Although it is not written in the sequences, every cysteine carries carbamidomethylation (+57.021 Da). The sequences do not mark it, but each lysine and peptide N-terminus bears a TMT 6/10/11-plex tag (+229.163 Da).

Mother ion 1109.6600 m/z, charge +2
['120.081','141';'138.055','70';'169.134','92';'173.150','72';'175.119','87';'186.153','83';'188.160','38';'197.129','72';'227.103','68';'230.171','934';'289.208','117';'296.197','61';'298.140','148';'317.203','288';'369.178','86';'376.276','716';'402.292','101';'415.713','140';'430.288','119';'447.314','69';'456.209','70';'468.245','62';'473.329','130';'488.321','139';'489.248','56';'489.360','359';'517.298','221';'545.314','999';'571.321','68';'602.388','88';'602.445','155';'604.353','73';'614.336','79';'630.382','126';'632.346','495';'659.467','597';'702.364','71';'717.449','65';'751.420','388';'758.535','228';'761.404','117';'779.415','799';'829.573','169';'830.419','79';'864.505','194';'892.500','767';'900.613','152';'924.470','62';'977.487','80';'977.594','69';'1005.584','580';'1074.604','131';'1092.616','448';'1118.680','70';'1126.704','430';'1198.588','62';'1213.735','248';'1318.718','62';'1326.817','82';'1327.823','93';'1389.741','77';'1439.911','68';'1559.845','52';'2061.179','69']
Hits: {"SLDSFLLSPEAAVGLLK": "near certain"}
PTMs: only the fixed ones | Calculated mass: 2217.3026 Da | Precursor mass error: +1.3 ppm | Share of listed intensity explained: 83% | Cleavages seen: 15 of 16 | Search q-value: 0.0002 | Source protein: Transportin-3 (TNPO3, Q9Y5L0) | Position in protein: 547-563 | Organism: Homo sapiens | Neutral mass: 2217.305 Da | Residues the ladder does not order: P9-E10
Peak labels:
y1 +K: 376.28
y2 +L: 489.36
y3 +L: 602.45
y4 +G: 659.47
y5 +V: 758.54
y6 +A: 829.57
y7 +A: 900.61
y9 +PE: 1126.70
y10 +S: 1213.74
y11 +L: 1326.82
y12 +L: 1439.91
b1 +S: 317.20
b2 +L: 430.29
b3 +D: 545.31
b4 +S: 632.35
b5 +F: 779.42
b6 +L: 892.50
b7 +L: 1005.58
b8 +S: 1092.62
b10 +PE: 1318.72
b11 +A: 1389.74
b13 +AV: 1559.85
b4-H2O: 614.34
b5-H2O: 761.40
b8-H2O: 1074.60
a1: 289.21
a2: 402.29
a4: 604.35
a5: 751.42
a6: 864.51
a7: 977.59
internal-PE: 227.10
internal-PEA: 298.14
internal-PEAA: 369.18
internal-PEAAV: 468.25
immonium F: 120.08
tag ion: 230.17
y11 13C: 1327.82

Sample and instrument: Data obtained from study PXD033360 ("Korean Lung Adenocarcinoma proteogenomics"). In terms of species, the sample is from Homo sapiens. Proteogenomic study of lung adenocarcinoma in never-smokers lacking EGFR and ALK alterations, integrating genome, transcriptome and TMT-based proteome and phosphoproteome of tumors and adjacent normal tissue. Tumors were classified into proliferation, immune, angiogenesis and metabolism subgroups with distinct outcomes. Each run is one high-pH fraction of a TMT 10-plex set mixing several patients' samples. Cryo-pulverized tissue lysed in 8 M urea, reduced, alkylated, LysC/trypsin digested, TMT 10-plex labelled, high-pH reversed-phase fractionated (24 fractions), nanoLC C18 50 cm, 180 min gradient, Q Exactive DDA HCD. Experimental condition: material: lung tissue; clinical group: never-smoker lung adenocarcinoma without EGFR or ALK alteration; extract: tryptic peptides, high-pH reversed-phase fraction, global proteome; fraction: 19. Enzyme: trypsin. MS/MS on Q Exactive, fragmentation by HCD.